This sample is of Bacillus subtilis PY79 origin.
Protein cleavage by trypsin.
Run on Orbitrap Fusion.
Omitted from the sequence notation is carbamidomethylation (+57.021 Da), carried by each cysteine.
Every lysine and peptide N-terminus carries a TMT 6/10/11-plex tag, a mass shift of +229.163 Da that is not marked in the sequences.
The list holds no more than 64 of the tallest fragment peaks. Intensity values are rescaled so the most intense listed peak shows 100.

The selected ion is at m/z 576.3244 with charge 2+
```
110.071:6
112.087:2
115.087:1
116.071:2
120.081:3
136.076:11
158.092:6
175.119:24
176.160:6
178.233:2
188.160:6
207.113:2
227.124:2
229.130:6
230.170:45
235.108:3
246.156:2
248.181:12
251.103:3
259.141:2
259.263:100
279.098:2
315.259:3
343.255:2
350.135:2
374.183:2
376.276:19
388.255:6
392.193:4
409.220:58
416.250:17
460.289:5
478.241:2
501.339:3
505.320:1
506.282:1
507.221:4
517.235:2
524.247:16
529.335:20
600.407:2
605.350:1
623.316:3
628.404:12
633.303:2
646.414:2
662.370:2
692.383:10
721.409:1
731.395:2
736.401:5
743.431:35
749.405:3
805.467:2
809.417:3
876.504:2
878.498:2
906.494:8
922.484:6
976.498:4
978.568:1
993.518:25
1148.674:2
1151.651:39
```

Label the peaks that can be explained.
175.119 y1 +R, 246.156 y2 +A, 409.220 y3 +Y, 524.247 y4 +N[Deamidated], 623.316 y5 +V, 736.401 y6 +L, 416.250 b1 +W, 529.335 b2 +L, 628.404 b3 +V, 743.431 b4 +N[Deamidated], 906.494 b5 +Y, 158.092 y1-NH3, 229.130 y2-NH3, 392.193 y3-NH3, 507.221 y4-NH3, 388.255 a1, 501.339 a2, 600.407 a3, 878.498 a5, 1151.651 parent, 207.113 YA-CO internal, 235.108 YA internal, 251.103 N[Deamidated]Y-CO internal, 279.098 N[Deamidated]Y internal, 350.135 N[Deamidated]YA internal, 112.087 imm R-NH3, 136.076 imm Y, 230.170 whole tag

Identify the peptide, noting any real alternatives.
WLVN[Deamidated]YAR (confidence 0.99)

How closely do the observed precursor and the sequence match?
Against the calculated m/z of 576.3242, the error is +0.4 ppm.